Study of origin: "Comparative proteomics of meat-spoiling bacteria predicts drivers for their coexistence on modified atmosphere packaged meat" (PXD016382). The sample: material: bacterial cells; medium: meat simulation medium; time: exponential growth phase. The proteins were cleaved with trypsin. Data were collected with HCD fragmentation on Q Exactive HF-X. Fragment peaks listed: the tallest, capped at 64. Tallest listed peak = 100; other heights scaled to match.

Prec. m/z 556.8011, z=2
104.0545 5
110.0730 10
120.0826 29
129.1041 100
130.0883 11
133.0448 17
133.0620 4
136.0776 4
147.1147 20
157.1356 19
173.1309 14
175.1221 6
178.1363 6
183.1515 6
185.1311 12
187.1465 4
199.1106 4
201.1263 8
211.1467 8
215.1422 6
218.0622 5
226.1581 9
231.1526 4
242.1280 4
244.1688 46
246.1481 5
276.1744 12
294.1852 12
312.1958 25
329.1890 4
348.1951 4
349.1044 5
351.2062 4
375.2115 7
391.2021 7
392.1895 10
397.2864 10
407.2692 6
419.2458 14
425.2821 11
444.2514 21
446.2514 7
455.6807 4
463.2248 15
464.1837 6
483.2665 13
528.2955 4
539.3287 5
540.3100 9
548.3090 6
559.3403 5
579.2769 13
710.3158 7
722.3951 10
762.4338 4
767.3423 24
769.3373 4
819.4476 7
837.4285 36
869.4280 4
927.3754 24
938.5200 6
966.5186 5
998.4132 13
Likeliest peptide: FKDYIAMPK
Probability: 99%
Competing matches: none in contention
Chemical formula: C53H81N11O13S; Calculated mass: 1111.5736 Da; Precursor error: +12.6 ppm; Share of listed intensity explained: 47%; Cleavages seen: 8 of 8; Neutral mass: 1111.588 Da
What each peak is: 104.05 = imm(M); 120.08 = imm(F); 129.10 = y1-H2O; 130.09 = y1-NH3; 136.08 = imm(Y); 147.11 = y1; 226.16 = y2-H2O; 244.17 = y2; 276.17 = b2; 348.20 = int(YIA); 375.21 = y3; 391.20 = b3; 392.19 = int(DYI); 446.25 = y4; 463.22 = int(DYIA); 483.27 = y8^2; 559.34 = y5; 722.40 = y6; 837.43 = y7; 869.43 = b7
Probable co-eluting peptide: IAC(+57.02)GMC(+57.02)PFR/2 at m/z 556.25, with 175.12 = y1; 185.13 = b2; 419.25 = y3; 579.28 = y4; 710.32 = y5; 767.34 = y6; 927.38 = y7; 998.41 = y8